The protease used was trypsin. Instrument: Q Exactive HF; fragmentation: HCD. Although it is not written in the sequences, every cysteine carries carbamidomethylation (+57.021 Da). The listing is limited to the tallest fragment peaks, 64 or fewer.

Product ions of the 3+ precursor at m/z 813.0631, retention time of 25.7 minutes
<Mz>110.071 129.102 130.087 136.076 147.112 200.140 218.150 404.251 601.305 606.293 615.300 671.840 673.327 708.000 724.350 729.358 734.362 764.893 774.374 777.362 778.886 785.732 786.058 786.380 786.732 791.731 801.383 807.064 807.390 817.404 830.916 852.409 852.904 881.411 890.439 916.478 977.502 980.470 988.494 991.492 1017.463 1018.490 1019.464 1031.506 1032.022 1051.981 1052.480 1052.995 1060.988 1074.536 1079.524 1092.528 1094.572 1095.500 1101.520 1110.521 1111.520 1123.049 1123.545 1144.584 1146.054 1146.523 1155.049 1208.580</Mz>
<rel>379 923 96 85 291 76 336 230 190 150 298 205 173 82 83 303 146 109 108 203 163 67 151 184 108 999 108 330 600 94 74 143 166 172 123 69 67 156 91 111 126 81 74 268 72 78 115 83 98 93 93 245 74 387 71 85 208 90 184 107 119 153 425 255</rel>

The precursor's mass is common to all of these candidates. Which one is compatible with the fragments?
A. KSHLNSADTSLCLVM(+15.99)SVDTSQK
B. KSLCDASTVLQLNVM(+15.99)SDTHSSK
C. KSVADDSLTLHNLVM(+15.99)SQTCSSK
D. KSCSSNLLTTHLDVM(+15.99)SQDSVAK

Option D, KSCSSNLLTTHLDVM(+15.99)SQDSVAK.

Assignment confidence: confident, 99%
Labelled peaks:
110.07 → immonium H
129.10 → y1-H2O
130.09 → y1-NH3
147.11 → y1
200.14 → y2-H2O
218.15 → y2
404.25 → y4
606.29 → b11-H2O^2
615.30 → b11^2
671.84 → b12^2
673.33 → y12^2
729.36 → b13^2
734.36 → y7
774.37 → y14^2
777.36 → b7
778.89 → b14^2
791.73 → p-CH4SO^3
807.06 → p-H2O^3
807.39 → p-NH3^3
817.40 → y8-CH4SO
830.92 → y15^2
852.41 → b15^2
852.90 → b15^2 isotope
881.41 → y8
890.44 → b8
916.48 → y9-CH4SO
980.47 → y9
991.49 → b9
1017.46 → b18^2
1031.51 → y19^2
1051.98 → b19-H2O^2
1052.48 → b19-NH3^2
1060.99 → b19^2
1074.54 → b10-H2O
1079.52 → y20-CH4SO^2
1092.53 → b10
1095.50 → y10
1101.52 → b20-H2O^2
1110.52 → b20^2
1111.52 → y20^2
1123.05 → y21-CH4SO^2
1123.55 → y21-CH4SO^2 isotope
1144.58 → y11-CH4SO
1146.05 → b21^2
1146.52 → y21-NH3^2
1155.05 → y21^2
1208.58 → y11